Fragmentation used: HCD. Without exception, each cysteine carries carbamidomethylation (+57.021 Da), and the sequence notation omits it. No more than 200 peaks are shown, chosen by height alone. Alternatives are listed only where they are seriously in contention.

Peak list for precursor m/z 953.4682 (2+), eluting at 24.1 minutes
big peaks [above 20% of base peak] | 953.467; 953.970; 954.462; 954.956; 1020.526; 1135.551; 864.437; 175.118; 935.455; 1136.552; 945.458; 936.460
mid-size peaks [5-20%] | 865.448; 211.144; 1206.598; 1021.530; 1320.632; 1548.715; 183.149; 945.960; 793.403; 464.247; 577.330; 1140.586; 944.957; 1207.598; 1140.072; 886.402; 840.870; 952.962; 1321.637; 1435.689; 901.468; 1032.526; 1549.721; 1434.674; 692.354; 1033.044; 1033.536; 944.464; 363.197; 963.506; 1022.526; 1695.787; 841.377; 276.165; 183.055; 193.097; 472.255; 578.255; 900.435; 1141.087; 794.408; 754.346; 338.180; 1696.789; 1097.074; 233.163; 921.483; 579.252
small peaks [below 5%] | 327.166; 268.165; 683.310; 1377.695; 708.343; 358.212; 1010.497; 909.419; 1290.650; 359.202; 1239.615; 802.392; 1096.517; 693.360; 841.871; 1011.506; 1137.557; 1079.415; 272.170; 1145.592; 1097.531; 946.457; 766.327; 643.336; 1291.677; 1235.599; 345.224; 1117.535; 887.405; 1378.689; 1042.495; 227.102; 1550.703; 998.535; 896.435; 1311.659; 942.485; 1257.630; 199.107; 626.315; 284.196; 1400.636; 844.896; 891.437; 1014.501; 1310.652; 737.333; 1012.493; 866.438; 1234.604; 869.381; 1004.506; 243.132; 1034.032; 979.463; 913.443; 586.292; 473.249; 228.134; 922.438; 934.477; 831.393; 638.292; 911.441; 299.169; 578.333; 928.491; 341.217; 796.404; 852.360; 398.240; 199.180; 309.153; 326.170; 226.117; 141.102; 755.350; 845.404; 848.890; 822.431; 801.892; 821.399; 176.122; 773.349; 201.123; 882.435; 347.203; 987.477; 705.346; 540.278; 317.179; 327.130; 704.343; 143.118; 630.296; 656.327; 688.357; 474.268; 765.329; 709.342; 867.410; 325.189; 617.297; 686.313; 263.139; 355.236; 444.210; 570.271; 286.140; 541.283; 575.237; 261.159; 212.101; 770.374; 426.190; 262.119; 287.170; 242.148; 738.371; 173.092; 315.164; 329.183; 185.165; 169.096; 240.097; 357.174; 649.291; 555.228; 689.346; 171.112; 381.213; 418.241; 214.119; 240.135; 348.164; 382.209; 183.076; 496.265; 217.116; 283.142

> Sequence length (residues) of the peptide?
A total of 18 residues.

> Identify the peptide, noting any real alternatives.
PLFNNNADGVATDITSTR, 99%

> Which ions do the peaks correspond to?
143.118  int VA-CO
171.112  int VA
173.092  int AT
175.118  y1
176.122  y1 isotope
183.149  a2
211.144  b2
228.134  int GVA
233.163  int LF-CO
261.159  int LF
262.119  int FN
276.165  y2
329.183  int GVAT
358.212  b3
363.197  y3
464.247  y4
472.255  b4
473.249  y9-H2O 2+
577.330  y5
578.333  y5 isotope
586.292  b5
683.310  b6-NH3
692.354  y6
693.360  y6 isotope
754.346  b7-NH3
755.350  b7-NH3 isotope
793.403  y7
794.408  y7 isotope
864.437  y8
865.448  y8 isotope
869.381  b8-NH3
886.402  b8
887.405  b8 isotope
896.435  y17-NH3 2+
944.464  p-H2O 2+
944.957  p-NH3 2+
945.458  p-NH3 2+ isotope
945.960  p-NH3 2+ 2nd isotope
946.457  p-NH3 2+ 3rd isotope
953.467  p 2+
953.970  p 2+ isotope
963.506  y9
1014.501  a10
1020.526  y10
1021.530  y10 isotope
1022.526  y10 2nd isotope
1042.495  b10
1117.535  y11-H2O
1135.551  y11
1136.552  y11 isotope
1137.557  y11 2nd isotope
1206.598  y12
1207.598  y12 isotope
1320.632  y13
1321.637  y13 isotope
1434.674  y14
1435.689  y14 isotope
1548.715  y15
1549.721  y15 isotope
1695.787  y16
1696.789  y16 isotope

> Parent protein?
Zinc finger CCCH-type antiviral protein 1 (ZC3HAV1, Q7Z2W4), residues 426 to 443.

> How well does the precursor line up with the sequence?
With a calculated m/z of 953.4687, the error comes to -0.5 ppm.

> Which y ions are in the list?
y1, y2, y3, y4, y5, y6, y7, y8, y9, y10, y11, y12, y13, y14, y15 and y16.

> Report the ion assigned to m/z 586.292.
The signal at m/z 586.292 is annotated b5: the first 5 residues (PLFNN), charge 1+.